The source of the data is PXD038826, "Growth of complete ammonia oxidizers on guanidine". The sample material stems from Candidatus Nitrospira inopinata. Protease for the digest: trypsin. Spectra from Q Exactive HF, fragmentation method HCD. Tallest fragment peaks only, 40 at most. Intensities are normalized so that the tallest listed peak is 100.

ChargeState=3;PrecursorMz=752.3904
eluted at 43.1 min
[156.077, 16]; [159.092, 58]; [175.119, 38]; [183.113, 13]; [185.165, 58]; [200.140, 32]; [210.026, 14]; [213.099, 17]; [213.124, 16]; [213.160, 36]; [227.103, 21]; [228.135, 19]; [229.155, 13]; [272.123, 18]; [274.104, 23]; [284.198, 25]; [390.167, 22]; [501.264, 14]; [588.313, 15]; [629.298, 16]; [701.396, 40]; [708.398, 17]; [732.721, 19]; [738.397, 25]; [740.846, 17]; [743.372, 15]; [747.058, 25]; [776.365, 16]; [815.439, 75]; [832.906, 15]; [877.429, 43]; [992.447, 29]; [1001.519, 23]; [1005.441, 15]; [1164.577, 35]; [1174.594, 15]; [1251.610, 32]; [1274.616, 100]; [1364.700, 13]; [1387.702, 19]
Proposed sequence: VIAAFPEYLSPEQRQHDALA, 0.90
Modified residues: none
Formula: C102H155N27O31
Theoretical neutral mass: 2254.1382 Da
Explained intensity: 25%
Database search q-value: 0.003
Order not fixed by the main ion series: V1-I2, A4-F5, P6-Y8, P11-A20
What each peak is:
m/z 185.165: a2
m/z 213.160: b2
m/z 284.198: b3
m/z 390.167: internal PEY
m/z 877.429: y15^2
m/z 1164.577: y10
m/z 1251.610: y11
m/z 1364.700: y12